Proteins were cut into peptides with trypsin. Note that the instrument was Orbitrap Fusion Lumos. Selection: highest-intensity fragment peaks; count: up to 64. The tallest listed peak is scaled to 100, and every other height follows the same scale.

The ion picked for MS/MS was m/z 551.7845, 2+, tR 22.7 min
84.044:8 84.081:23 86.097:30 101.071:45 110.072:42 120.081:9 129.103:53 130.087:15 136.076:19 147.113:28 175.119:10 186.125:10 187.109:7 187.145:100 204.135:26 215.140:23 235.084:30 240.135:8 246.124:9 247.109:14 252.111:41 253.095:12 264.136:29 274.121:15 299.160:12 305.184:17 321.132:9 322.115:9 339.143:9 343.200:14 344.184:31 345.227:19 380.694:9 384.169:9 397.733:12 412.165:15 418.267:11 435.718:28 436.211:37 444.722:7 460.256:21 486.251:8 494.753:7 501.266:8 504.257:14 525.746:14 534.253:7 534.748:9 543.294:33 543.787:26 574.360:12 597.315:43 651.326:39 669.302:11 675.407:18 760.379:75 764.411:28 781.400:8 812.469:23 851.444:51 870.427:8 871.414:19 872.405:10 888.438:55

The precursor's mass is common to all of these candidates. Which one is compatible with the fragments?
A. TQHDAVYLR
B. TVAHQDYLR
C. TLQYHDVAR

The answer is C. The number of matched b and y ions is 2 for A, 2 for B and 12 for C.

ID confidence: 0.99
Fragment annotation:
84.04,immonium Q-17
86.10,immonium L/I
101.07,immonium Q
110.07,immonium H
136.08,immonium Y
175.12,y1
187.15,a2
215.14,b2
253.10,int. HD
299.16,y5^2
343.20,b3
345.23,y3
380.69,y6^2
435.72,y7-18^2
436.21,y7-17^2
444.72,y7^2
460.26,y4
501.27,y8^2
597.32,y5
760.38,y6
870.43,y7-18
871.41,y7-17
888.44,y7
Further peaks fit a co-eluting peptide: QYHTGVLTGK (2+), giving y1 147.11, y2 204.14, y3 305.18, y4 418.27, y6 574.36, y7 675.41, y8 812.47